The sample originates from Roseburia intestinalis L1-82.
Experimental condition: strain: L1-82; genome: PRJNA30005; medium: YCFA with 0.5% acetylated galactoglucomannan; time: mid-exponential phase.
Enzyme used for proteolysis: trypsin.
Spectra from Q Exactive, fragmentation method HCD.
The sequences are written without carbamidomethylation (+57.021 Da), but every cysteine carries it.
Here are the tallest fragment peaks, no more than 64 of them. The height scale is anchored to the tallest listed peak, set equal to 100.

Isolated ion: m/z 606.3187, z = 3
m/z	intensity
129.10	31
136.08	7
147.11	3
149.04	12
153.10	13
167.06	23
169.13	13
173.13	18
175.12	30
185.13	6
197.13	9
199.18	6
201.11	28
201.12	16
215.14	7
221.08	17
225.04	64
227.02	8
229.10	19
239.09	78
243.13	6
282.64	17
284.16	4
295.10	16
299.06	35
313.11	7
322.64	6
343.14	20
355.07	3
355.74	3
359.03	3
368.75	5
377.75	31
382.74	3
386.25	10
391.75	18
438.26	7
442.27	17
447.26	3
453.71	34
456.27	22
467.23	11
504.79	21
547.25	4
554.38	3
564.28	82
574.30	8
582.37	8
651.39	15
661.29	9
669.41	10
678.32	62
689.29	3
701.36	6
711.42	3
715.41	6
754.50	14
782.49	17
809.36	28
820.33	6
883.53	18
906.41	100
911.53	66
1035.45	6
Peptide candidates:
1) TKRPVSLEPMNPYER	near certain, 99%
Chemical formula: C79H129N23O24S | Monoisotopic mass: 1815.9302 Da | Precursor error: +2.3 ppm | Intensity explained: 64% | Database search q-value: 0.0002 | Protein match: RNA-binding protein KhpB (khpB, C7GCL1) | Location: 161-175 | Residues whose order the peaks leave open: T1-R3, P4-V5, Y13-E14
Fragment matches: 175.12 [y1]; 467.23 [y3]; 564.28 [y4]; 282.64 [y4^2+]; 678.32 [y5]; 809.36 [y6]; 906.41 [y7]; 453.71 [y7^2+]; 1035.45 [y8]; 386.25 [b3]; 582.37 [b5]; 669.41 [b6]; 782.49 [b7]; 391.75 [b7^2+]; 911.53 [b8]; 456.27 [b8^2+]; 504.79 [b9^2+]; 547.25 [y4-NH3]; 661.29 [y5-NH3]; 651.39 [b6-H2O]; 382.74 [b7-H2O^2+]; 447.26 [b8-H2O^2+]; 554.38 [a5]; 754.50 [a7]; 883.53 [a8]; 169.13 [internal-PV-CO]; 173.13 [internal-SL-CO]; 197.13 [internal-PV]; 201.11 [internal-PM-CO]; 201.12 [internal-SL]; 215.14 [internal-LE-CO]; 229.10 [internal-PM]; 243.13 [internal-LE]; 284.16 [internal-PVS]; 343.14 [internal-PMN]; 136.08 [immonium Y]